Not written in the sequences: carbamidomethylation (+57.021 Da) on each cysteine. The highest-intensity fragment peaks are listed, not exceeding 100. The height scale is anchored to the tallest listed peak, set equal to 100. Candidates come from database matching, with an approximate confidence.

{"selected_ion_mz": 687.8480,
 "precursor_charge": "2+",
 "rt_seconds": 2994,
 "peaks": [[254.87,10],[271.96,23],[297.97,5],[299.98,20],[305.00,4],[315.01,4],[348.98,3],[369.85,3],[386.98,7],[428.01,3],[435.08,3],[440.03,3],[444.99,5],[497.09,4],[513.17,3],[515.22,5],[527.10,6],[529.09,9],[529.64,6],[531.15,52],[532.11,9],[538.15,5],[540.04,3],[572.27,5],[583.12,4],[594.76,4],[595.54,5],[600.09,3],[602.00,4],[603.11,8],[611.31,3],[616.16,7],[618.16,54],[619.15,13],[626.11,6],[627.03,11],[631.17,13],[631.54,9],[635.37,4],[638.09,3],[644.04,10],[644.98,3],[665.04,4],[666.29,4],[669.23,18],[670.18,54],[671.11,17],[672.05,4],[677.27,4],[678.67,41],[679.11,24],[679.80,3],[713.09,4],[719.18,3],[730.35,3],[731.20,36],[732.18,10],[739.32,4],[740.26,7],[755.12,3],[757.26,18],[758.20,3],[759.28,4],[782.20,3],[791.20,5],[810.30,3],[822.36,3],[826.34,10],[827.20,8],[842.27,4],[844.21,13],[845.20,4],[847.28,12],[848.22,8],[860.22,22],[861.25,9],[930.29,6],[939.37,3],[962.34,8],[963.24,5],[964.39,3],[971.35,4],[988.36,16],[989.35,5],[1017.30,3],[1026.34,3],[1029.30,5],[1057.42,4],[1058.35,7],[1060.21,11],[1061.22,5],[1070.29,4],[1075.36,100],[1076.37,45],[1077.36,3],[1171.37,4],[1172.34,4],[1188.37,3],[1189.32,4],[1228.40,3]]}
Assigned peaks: 1075.36 = y10; 618.16 = y6; 531.15 = y5; 1076.37 = y10 13C; 678.67 = prec-H2O++; 731.20 = y7; 271.96 = a2; 860.22 = y8; 299.98 = b2; 757.26 = b6; 988.36 = y9; 844.21 = b7; 619.15 = y6 13C; 627.03 = b5-NH3; 644.04 = b5; 732.18 = y7 13C; 826.34 = b7-H2O; 529.09 = y10-H2O++; 861.25 = y8 13C; 532.11 = y5 13C; 1058.35 = y10-NH3; 616.16 = a5; 386.98 = b3; 740.26 = b6-NH3; 626.11 = b5-H2O; 989.35 = y9 13C; 515.22 = b4; 845.20 = b7 13C; 739.32 = b6-H2O; 305.00 = y3; 971.35 = y9-NH3; 842.27 = y8-H2O; 1057.42 = y10-H2O; 1171.37 = b10; 1070.29 = b9; 497.09 = b4-H2O; 758.20 = b6 13C; 1188.37 = y11; 600.09 = y6-H2O; 513.17 = y5-H2O; 644.98 = b5 13C; 1228.40 = b11
Candidate: WLSQELSPETGK, confident
Mods: none
Chemical formula: C61H95N15O21
Calculated monoisotopic mass: 1373.6827 Da
Precursor mass error: -0.9 ppm
Intensity explained: 63%
Bond coverage: 10 of 11
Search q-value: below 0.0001
Measured neutral mass: 1373.681 Da

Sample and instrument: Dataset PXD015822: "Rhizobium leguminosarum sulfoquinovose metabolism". Biological source: Rhizobium cf. leguminosarum. Recorded for this sample: material: whole cell lysate; treatment: sulfoquinovose. Protease for the digest: trypsin. Precursors were fragmented using CID; instrument: LTQ Orbitrap Elite. Low-resolution MS/MS; allow 0.5 m/z on fragment masses.